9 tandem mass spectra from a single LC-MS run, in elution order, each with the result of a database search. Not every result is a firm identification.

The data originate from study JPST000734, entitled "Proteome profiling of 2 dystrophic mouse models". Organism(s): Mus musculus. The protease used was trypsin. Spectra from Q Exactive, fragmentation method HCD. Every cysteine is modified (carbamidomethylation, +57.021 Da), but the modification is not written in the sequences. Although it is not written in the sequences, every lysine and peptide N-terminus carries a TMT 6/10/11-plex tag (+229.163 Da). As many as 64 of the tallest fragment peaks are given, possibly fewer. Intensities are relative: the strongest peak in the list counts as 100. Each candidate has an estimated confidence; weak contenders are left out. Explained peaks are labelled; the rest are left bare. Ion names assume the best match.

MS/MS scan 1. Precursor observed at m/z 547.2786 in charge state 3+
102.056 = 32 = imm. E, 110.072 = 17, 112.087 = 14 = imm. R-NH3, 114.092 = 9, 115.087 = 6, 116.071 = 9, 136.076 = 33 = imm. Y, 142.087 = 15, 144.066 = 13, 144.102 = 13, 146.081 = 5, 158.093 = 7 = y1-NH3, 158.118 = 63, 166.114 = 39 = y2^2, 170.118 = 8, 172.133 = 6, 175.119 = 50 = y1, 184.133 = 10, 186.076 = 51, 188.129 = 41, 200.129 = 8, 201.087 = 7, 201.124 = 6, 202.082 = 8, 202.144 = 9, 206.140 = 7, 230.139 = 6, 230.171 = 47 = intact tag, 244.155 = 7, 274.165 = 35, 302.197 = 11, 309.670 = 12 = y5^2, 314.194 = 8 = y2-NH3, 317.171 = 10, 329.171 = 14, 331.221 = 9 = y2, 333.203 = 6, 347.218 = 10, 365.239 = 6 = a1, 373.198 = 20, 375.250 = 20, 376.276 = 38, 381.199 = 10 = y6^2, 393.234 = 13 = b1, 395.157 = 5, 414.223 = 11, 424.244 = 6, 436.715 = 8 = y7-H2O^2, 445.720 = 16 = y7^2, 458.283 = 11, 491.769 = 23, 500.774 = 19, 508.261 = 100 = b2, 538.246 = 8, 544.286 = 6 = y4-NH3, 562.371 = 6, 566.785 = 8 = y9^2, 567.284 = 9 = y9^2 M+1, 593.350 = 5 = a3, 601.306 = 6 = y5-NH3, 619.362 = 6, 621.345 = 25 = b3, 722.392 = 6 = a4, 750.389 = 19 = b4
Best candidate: YDIEEE[Methyl]GTERR (0.75); or YDIEE[Methyl]EGTERR (0.15)
The doubt is over which residue is modified.
Protein: Obscurin (Obscn, A2AAJ9)

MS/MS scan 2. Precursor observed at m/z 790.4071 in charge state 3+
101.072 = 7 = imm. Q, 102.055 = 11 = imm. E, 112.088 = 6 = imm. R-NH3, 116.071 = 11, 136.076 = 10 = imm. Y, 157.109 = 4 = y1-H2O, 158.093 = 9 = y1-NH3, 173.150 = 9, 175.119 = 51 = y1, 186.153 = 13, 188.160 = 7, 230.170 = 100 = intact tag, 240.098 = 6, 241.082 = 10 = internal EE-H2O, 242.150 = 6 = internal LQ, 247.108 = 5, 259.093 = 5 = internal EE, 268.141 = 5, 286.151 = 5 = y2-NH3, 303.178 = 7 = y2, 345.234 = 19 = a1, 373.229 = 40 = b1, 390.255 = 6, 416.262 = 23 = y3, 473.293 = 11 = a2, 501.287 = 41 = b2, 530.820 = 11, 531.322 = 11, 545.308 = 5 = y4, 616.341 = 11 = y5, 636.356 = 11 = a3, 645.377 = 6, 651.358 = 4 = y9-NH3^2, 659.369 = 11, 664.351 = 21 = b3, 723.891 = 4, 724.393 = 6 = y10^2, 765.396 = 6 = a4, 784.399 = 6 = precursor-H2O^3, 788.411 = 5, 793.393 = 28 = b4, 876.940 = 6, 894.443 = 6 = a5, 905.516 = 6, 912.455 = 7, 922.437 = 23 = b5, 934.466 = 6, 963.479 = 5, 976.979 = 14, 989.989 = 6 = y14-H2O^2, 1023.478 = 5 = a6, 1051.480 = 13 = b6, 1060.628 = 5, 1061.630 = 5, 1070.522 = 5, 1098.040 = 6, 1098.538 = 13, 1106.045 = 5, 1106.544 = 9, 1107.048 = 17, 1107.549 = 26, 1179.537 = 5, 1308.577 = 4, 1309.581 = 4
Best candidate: E[Methyl]QYEEEME[Methyl]AKAELQR (0.85)
Chemical formula: C96[13C]8H167N23[15N]2O35S | Bonds covered: 11 of 14 | Protein: Myosin-6 (Myh6, Q02566)

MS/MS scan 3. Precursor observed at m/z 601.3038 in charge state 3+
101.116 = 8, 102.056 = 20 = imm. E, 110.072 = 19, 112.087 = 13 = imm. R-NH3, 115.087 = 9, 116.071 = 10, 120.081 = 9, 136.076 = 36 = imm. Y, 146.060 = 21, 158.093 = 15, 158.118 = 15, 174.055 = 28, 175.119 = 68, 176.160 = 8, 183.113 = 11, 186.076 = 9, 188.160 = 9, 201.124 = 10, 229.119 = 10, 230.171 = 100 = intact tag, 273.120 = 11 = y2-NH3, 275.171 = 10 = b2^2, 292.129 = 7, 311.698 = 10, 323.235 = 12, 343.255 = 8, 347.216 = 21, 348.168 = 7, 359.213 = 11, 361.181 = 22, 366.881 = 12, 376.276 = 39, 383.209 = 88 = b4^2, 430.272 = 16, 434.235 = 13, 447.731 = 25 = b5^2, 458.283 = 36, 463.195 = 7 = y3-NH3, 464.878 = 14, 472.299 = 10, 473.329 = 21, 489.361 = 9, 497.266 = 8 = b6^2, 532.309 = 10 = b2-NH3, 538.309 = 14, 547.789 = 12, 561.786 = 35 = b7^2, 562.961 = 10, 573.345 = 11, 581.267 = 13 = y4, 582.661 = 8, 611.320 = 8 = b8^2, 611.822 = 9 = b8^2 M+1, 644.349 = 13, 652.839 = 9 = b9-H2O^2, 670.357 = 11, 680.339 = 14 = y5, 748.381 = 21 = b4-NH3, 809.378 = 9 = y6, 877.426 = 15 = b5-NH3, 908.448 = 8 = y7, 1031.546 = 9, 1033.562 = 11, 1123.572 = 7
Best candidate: YRTDEVEVTW[Trp->Kynurenin]RD (0.90)
Chemical formula: C75[13C]4H121N20[15N]O27 | Bonds covered: 6 of 11 | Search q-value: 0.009 | Protein: tRNA N6-adenosine threonylcarbamoyltransferase (Osgep, Q8BWU5)

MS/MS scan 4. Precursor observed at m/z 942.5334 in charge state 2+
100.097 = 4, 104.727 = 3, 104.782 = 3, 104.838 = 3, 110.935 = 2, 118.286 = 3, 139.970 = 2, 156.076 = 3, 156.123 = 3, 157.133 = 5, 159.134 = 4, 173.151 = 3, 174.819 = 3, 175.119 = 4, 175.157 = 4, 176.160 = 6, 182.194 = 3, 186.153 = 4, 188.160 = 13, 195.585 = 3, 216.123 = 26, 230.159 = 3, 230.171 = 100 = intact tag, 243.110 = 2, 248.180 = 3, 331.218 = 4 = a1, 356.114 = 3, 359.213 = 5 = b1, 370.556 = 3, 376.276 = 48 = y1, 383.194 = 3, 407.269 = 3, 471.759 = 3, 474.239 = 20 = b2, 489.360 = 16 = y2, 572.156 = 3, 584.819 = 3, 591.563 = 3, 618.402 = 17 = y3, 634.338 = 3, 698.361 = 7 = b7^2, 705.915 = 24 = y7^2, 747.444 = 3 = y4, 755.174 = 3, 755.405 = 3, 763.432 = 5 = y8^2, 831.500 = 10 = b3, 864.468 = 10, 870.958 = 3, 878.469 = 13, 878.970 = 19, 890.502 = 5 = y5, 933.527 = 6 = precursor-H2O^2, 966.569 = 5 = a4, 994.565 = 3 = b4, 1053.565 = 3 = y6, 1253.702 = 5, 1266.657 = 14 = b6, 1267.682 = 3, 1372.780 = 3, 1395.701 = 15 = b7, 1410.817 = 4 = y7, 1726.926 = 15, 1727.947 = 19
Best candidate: EDKYE[Methyl]EEIK (0.85)
Chemical formula: C76[13C]12H141N14[15N]3O27 | Bonds covered: 8 of 8 | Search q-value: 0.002

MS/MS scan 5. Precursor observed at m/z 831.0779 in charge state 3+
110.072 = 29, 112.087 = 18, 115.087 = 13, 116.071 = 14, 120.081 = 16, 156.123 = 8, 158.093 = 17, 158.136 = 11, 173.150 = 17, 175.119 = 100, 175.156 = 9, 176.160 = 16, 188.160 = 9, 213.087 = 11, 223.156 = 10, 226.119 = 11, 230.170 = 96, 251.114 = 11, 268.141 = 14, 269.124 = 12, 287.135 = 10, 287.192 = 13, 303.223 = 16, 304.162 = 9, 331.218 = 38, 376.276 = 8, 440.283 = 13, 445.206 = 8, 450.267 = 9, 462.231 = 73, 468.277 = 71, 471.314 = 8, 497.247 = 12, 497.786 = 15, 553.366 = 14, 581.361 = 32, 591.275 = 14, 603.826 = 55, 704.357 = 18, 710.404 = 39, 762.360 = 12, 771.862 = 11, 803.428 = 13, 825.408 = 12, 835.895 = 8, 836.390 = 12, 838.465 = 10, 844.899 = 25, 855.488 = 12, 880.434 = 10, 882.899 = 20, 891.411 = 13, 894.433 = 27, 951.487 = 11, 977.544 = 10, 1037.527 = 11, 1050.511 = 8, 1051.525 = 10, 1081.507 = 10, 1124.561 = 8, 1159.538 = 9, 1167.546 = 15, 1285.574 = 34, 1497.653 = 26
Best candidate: none found

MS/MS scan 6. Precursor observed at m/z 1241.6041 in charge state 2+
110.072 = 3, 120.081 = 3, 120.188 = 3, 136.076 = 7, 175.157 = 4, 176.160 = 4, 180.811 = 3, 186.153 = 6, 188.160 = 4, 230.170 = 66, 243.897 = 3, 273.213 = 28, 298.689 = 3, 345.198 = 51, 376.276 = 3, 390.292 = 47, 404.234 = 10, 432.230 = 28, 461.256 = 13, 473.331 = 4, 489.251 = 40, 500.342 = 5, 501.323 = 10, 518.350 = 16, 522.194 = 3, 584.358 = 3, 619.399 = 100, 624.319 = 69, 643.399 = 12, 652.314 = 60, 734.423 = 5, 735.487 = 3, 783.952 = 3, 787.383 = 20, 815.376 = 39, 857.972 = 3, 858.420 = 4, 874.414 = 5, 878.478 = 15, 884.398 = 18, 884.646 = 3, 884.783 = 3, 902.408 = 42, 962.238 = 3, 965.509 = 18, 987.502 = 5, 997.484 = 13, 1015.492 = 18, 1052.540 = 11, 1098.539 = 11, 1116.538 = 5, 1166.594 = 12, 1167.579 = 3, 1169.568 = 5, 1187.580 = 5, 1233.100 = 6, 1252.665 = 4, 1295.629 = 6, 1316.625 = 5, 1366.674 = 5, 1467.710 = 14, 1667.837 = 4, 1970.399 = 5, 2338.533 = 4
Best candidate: none found

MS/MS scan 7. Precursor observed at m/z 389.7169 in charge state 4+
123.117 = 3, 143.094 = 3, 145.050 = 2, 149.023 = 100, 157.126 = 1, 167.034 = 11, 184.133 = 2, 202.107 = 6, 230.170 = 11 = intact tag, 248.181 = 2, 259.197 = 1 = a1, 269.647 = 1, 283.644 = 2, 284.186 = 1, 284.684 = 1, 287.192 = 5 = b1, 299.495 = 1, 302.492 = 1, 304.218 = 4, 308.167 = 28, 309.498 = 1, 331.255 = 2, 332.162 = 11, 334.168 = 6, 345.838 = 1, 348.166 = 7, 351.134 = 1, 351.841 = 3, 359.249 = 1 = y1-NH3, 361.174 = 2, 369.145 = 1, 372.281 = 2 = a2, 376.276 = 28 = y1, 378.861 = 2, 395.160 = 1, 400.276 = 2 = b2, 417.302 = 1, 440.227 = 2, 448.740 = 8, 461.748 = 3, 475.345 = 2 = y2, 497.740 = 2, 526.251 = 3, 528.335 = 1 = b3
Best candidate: GIQEIADSVK with a calcium ion in place of two protons (+37.947 Da); the site is not settled (0.90)
Protein: Pyruvate dehydrogenase protein X component, mitochondrial (Pdhx, Q8BKZ9)

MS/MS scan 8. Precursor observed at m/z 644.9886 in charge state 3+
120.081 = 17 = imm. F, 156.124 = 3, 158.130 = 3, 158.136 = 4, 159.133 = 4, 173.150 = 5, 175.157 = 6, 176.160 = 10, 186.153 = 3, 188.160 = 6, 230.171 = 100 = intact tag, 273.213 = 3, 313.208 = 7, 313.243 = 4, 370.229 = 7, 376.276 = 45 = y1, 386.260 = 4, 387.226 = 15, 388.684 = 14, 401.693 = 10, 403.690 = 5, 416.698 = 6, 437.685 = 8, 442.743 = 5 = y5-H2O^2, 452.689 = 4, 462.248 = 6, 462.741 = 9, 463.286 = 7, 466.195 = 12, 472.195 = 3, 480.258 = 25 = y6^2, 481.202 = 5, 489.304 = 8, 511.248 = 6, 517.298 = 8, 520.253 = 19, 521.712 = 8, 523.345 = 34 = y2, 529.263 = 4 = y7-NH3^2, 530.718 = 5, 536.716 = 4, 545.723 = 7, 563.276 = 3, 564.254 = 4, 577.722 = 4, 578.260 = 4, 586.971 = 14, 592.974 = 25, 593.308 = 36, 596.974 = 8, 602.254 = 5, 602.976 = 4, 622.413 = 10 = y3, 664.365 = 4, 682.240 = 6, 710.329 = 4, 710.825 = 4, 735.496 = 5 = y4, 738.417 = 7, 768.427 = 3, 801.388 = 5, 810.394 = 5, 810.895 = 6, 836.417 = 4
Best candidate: M[Oxidation]TFFSDGELVFK with a calcium ion in place of two protons (+37.947 Da) (unlocalised) (0.40)

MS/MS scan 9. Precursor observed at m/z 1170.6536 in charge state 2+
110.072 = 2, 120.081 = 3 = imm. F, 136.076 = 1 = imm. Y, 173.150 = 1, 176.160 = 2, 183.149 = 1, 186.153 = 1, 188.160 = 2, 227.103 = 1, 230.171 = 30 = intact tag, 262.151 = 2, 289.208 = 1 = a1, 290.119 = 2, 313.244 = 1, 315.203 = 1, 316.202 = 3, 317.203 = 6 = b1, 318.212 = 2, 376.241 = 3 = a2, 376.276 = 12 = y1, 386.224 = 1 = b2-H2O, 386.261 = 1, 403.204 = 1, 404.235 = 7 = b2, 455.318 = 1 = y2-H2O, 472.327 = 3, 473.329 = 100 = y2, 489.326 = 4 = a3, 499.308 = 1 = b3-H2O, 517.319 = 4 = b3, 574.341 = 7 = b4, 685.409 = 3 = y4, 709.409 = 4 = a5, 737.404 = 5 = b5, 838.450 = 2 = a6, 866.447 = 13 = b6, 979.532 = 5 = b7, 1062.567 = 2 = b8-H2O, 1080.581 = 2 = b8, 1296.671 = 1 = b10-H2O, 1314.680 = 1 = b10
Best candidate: SSLGYEITFSLLNPDPK via the M+1 peak (0.99)
Chemical formula: C102[13C]8H173N21[15N]2O32 | Bonds covered: 12 of 16 | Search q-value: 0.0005 | Protein: GPI-anchor transamidase component PIGS (Pigs, Q6PD26)